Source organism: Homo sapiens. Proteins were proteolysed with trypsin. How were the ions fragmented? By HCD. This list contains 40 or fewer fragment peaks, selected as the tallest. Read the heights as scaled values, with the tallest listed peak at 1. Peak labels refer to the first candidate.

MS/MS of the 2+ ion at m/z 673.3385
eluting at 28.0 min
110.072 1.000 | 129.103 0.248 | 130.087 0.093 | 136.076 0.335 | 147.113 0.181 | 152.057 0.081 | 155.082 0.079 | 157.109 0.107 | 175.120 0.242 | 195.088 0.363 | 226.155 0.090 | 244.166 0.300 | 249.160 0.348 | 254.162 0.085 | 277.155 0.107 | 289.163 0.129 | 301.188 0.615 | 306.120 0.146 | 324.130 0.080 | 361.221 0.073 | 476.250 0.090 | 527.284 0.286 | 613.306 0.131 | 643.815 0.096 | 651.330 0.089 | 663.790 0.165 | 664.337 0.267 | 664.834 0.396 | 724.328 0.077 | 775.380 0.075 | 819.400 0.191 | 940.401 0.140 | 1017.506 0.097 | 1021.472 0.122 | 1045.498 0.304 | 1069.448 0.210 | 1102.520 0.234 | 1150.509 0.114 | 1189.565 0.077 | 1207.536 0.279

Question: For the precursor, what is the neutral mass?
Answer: Applying (m/z − 1.00728) × 2 yields 1344.662 Da.

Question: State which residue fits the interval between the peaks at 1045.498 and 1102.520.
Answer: Peak-to-peak difference 57.022; matches glycine (G), residue mass 57.021.

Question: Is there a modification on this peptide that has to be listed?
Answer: Nope.

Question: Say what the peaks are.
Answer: 147.113 [y1 +K] | 244.166 [y2 +P] | 301.188 [y3 +G] | 527.284 [y5 +PE] | 254.162 [b2 +RP] | 819.400 [b7] | 1045.498 [b9 +PE] | 1102.520 [b10 +G] | 129.103 [y1-H2O] | 130.087 [y1-NH3] | 226.155 [y2-H2O] | 1017.506 [a9] | 664.337 [precursor-H2O++] | 664.834 [precursor-NH3++]

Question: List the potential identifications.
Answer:
1. RPESFTTPEGPK (99%)